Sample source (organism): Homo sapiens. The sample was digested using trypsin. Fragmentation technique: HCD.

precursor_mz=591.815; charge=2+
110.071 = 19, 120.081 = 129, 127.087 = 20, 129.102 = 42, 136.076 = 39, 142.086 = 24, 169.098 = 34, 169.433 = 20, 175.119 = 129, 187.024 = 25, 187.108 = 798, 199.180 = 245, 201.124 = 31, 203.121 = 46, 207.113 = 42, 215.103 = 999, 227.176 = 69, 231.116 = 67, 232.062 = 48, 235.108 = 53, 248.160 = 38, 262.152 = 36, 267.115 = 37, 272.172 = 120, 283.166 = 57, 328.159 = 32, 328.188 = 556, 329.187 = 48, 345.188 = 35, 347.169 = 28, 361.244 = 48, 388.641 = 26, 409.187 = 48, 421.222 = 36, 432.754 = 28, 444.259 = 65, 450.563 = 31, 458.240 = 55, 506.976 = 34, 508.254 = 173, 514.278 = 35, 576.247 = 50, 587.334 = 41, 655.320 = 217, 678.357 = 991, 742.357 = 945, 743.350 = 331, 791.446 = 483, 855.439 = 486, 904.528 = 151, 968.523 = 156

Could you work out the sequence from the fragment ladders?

The precursor is at m/z 591.815, its charge is 2+, and its neutral mass is 1181.615 Da.

For the y series, read from the C-terminus and start from water plus a proton (19.018):
y1 175.119: +156.101 = R
y2 262.152: +87.033 = S
y3 409.187: +147.035 = M(+15.99)
y4 508.254: +99.067 = V
y5 655.320: +147.066 = F
y6 742.357: +87.037 = S
y7 855.439: +113.082 = L/I
y8 968.523: +113.084 = L/I
Between the last y ion and the whole peptide (MH+): 214.10 = a gap that could be D + V

b series, N-terminal end first, starting from the mass of a proton (1.007):
b2 215.103: +214.096 = a gap that could be D + V
b3 328.188: +113.085 = L/I

Result: [214.096]LLSFVM(+15.99)SR, incomplete where a mass is shown. Mass does not tell L from I, so L stands for either.

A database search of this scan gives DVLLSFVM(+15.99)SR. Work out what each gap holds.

214.096 = DV (calculated 214.095)
Its calculated mass is 1181.611 Da, and the precursor gives 1181.615.

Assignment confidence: confident
Fragment assignments:
215.103: b2
678.357: y6-CH4SO
742.357: y6
187.108: a2
328.188: b3
855.439: y7
791.446: y7-CH4SO
199.180: int(LL-CO)
655.320: y5
508.254: y4
968.523: y8
904.528: y8-CH4SO
120.081: imm F
175.119: y1
227.176: int(LL)
444.259: y4-CH4SO
235.108: int(SF)
409.187: y3
207.113: int(SF-CO)
262.152: y2
345.188: y3-CH4SO
201.124: int(LS)